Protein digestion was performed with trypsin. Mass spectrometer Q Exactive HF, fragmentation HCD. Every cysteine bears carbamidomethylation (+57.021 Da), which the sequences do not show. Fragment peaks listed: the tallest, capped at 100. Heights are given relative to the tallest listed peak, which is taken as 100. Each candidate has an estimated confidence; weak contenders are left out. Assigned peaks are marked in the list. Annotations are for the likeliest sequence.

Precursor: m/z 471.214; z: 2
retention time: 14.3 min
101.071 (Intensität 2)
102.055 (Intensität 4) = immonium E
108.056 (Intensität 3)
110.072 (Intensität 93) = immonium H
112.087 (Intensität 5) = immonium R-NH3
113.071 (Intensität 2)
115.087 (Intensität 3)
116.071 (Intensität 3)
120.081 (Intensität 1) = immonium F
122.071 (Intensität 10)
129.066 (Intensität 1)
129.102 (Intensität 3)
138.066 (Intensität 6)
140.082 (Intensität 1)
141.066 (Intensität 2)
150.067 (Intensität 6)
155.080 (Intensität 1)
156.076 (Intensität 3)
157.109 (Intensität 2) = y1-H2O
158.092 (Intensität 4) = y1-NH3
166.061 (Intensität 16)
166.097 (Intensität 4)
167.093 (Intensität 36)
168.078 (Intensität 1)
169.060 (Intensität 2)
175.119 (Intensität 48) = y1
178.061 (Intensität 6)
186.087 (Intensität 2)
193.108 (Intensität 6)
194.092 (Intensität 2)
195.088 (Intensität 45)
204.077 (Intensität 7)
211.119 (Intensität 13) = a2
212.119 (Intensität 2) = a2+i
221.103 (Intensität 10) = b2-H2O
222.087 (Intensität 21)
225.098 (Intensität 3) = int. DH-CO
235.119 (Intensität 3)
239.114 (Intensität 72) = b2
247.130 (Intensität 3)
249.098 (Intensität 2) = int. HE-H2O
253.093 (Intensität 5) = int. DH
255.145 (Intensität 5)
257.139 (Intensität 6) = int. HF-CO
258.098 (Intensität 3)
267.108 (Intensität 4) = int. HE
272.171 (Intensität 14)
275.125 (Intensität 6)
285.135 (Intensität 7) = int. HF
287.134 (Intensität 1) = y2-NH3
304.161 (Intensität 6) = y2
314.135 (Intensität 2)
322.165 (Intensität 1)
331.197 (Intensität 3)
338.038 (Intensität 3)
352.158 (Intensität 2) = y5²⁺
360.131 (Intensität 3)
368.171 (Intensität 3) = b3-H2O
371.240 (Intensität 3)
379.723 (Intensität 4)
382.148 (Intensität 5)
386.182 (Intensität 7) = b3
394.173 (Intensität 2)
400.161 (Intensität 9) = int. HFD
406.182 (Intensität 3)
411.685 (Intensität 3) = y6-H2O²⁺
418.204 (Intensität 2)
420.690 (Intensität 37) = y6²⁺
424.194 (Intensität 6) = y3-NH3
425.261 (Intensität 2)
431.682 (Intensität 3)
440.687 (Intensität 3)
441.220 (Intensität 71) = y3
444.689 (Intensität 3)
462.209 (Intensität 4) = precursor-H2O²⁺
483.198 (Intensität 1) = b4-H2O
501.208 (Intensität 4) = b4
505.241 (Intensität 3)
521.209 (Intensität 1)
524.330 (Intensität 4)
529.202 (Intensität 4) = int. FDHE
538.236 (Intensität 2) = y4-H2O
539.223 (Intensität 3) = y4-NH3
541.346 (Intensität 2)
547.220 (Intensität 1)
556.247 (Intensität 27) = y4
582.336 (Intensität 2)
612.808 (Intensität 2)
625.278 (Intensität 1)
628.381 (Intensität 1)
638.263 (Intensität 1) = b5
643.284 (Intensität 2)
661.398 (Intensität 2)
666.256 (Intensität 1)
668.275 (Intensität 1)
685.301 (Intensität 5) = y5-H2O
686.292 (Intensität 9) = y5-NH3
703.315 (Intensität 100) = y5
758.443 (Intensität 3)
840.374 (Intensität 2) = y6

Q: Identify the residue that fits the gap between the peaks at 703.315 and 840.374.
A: The spacing comes out at 137.059. That corresponds to histidine (H), residue mass 137.059.

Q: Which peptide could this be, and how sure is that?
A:
#1 THFDHER 0.99

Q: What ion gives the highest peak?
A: The ion y5 accounts for m/z 703.315: the last 5 residues (FDHER), charge 1+.

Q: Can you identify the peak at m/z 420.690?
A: The peak at m/z 420.690 is assigned to y6²⁺, which represents the last 6 residues (HFDHER), charge 2+.

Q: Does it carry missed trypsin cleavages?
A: No site was missed.

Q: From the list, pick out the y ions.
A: y1, y2, y3, y4, y5 and y6.